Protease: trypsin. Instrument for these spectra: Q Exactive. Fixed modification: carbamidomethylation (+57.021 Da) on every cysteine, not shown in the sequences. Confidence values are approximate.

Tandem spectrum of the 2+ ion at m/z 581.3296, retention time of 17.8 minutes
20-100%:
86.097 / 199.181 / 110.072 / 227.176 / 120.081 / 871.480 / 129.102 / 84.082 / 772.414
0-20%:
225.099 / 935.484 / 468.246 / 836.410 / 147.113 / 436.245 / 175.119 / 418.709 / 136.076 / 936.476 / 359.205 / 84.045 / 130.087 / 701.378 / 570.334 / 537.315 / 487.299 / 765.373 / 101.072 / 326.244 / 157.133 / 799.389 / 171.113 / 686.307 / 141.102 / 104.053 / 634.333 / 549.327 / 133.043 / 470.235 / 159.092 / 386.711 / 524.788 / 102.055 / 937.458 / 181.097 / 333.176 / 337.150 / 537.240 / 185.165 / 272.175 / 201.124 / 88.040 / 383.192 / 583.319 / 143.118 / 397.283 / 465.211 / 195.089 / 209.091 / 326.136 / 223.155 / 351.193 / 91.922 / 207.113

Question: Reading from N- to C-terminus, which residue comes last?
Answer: Arginine (R)

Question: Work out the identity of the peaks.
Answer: y(1) 175.119, y(3) 359.205, y(4) 487.299, y(5) 634.333, y(6) 765.373, y(6) 2+ 383.192, y(7) 836.410, y(7) 2+ 418.709, y(8) 935.484, y(8) 2+ 468.246, y(9) 2+ 524.788, b(2) 227.176, b(3) 326.244, b(4) 397.283, y(5)-CH4SO 570.334, y(6)-CH4SO 701.378, y(6)-CH4SO 2+ 351.193, y(7)-CH4SO 772.414, y(7)-CH4SO 2+ 386.711, y(8)-CH4SO 871.480, y(8)-CH4SO 2+ 436.245, a(2) 199.181, p-CH4SO 2+ 549.327, int VA-CO 143.118, int VA 171.113, imm(K-NH3) 84.082, imm(L/I) 86.097, imm(M) 104.053

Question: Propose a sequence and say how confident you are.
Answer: LIVAMM[Oxidation]KPSR - strong; or LIVAM[Oxidation]MKPSR - very weak
Localization is not certain.

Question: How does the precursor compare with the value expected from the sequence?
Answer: +3.2 ppm, based on a calculated m/z of 581.3278.

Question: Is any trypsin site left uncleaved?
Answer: The peptide contains none.

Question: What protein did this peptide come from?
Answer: Annexin A5 (Anxa5, P48036), residues 78 to 87.